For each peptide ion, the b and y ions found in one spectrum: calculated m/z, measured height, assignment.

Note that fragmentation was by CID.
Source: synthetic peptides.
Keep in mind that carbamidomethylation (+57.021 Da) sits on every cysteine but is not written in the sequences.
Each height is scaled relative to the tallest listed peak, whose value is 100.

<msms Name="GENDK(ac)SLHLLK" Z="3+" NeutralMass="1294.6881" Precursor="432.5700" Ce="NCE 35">
<mz_array>130.602 147.113 187.071 255.674 260.197 293.627 301.114 312.216 355.732 373.281 393.685 416.141 440.784 462.215 498.298 510.340 518.757 555.319 575.299 586.247 623.424 673.279 710.456 786.363</mz_array>
<intensity_array>12.2 14.6 4.9 26.8 7.3 2.4 2.4 4.9 9.8 26.8 48.8 7.3 2.4 48.8 4.9 73.2 100.0 4.9 34.2 4.9 7.3 12.2 12.2 14.6</intensity_array>
<ion>"y2++" "y1" "b2" "y4++" "y2" "b5++" "b3" "y5++" "y6++" "y3" "b7++" "b4" "y7++" "b8++" "y8++" "y4" "b9++" "y9++" "b10++" "b5" "y5" "b6" "y6" "b7"</ion>
</msms>

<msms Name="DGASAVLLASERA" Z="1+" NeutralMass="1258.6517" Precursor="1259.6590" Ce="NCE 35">
<mz_array>614.314 727.398 798.436 858.504 929.541 1087.611 1144.632 1170.611</mz_array>
<intensity_array>1.0 1.0 1.0 2.0 1.0 1.0 100.0 12.0</intensity_array>
<ion>"b7" "b8" "b9" "y8" "y9" "y11" "y12" "b12"</ion>
</msms>

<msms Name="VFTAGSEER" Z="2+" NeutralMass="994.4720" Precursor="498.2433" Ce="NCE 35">
<mz_array>247.144 304.162 348.192 375.175 419.229 448.709 520.236 577.258 648.295 749.342</mz_array>
<intensity_array>28.6 3.6 14.3 7.1 10.7 3.6 7.1 39.3 21.4 100.0</intensity_array>
<ion>"b2" "y2" "b3" "y7++" "b4" "y8++" "y4" "y5" "y6" "y7"</ion>
</msms>

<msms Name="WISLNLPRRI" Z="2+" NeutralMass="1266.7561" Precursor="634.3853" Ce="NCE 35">
<mz_array>288.203 300.171 387.203 484.804 541.357 568.838 968.600 980.568</mz_array>
<intensity_array>11.8 11.8 5.9 17.7 11.8 100.0 11.8 11.8</intensity_array>
<ion>"y2" "b2" "b3" "y8++" "y4" "b9++" "y8" "b8"</ion>
</msms>

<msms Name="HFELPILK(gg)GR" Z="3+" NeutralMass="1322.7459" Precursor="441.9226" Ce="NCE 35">
<mz_array>175.119 232.140 237.643 285.135 294.185 312.661 369.203 399.253 414.177 425.745 455.795 474.278 527.261 546.814 587.362 593.851 624.314 700.446 737.398 797.499 850.482</mz_array>
<intensity_array>2.0 39.0 8.0 2.0 54.0 68.0 8.0 27.0 6.0 14.0 4.0 81.0 78.0 18.0 100.0 4.0 8.0 9.0 63.0 1.0 12.0</intensity_array>
<ion>"y1" "y2" "y3++" "b2" "y4++" "b5++" "b6++" "y6++" "b3" "b7++" "y7++" "y3" "b4" "b8++" "y4" "y9++" "b5" "y5" "b6" "y6" "b7"</ion>
</msms>

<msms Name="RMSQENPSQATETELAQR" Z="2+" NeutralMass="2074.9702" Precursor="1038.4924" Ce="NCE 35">
<mz_array>374.215 487.299 503.239 615.780 616.341 617.307 632.282 717.389 722.855 730.825 746.325 843.378 846.432 851.406 851.889 930.410 947.479 960.442 1018.516 1058.468 1129.505 1146.575 1230.553 1233.607 1330.660 1359.596 1444.703 1460.643 1573.745 1589.686 1901.866</mz_array>
<intensity_array>13.0 100.0 17.4 21.7 39.1 13.0 91.3 95.7 13.0 26.1 95.7 8.7 13.0 8.7 8.7 13.0 17.4 8.7 52.2 17.4 17.4 8.7 13.0 8.7 69.6 30.4 56.5 17.4 34.8 17.4 13.0</intensity_array>
<ion>"y3" "y4" "b4" "b11++" "y5" "y11++" "b5" "y6" "y13++" "b13++" "b6" "b7" "y7" "y15++" "b15++" "b8" "y8" "y17++" "y9" "b9" "b10" "y10" "b11" "y11" "y12" "b12" "y13" "b13" "y14" "b14" "b17"</ion>
</msms>